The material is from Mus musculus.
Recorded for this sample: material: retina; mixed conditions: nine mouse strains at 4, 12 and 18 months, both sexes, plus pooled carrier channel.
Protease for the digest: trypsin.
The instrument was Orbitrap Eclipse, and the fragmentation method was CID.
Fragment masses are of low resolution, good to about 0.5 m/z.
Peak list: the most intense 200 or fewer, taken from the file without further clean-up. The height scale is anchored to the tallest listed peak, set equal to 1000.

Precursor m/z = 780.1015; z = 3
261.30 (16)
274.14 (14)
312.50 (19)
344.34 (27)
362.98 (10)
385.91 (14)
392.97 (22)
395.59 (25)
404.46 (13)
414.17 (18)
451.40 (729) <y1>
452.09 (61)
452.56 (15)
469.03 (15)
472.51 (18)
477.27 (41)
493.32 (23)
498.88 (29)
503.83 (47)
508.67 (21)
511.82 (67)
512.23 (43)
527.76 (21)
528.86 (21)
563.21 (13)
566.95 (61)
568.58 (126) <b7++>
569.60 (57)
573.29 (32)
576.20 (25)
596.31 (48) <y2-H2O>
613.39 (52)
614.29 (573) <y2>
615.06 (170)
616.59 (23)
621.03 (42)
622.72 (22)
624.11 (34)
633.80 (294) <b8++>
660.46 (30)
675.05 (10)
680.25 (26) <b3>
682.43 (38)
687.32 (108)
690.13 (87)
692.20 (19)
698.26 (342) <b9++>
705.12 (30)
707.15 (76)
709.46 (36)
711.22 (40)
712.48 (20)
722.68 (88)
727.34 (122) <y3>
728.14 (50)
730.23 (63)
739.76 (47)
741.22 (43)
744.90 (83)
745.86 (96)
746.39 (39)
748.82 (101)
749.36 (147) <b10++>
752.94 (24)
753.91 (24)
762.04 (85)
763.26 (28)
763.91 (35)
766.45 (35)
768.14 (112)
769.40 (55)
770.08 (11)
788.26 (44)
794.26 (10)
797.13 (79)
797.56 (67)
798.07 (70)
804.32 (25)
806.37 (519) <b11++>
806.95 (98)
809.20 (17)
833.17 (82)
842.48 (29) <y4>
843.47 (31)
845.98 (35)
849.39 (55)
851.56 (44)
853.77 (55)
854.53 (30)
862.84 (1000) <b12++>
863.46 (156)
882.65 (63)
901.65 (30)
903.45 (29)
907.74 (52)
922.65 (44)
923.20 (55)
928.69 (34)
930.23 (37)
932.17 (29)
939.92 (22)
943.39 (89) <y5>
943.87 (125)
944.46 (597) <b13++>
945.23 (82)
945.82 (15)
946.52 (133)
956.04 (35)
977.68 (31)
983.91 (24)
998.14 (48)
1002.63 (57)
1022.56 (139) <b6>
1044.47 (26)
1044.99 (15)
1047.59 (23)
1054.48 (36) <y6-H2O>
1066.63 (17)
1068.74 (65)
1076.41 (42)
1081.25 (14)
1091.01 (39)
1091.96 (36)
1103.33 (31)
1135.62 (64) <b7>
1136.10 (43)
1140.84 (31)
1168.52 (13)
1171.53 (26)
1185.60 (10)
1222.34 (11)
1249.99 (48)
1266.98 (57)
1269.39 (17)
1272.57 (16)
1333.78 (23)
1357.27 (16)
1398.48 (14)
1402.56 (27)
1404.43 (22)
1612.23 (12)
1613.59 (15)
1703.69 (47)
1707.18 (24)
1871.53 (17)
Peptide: [TMTpro]-VYIVQDLMETDLYK[TMTpro], very strong
Chemical formula: C95[13C]14H174N18[15N]4O31S | Theoretical neutral mass: 2337.2787 Da | Mass error: +1.7 ppm | Cleavages seen: 9 of 13 | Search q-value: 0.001 | Cleavage: one end was not made by the enzyme | Order not fixed by the main ion series: V1-I3, V4-D6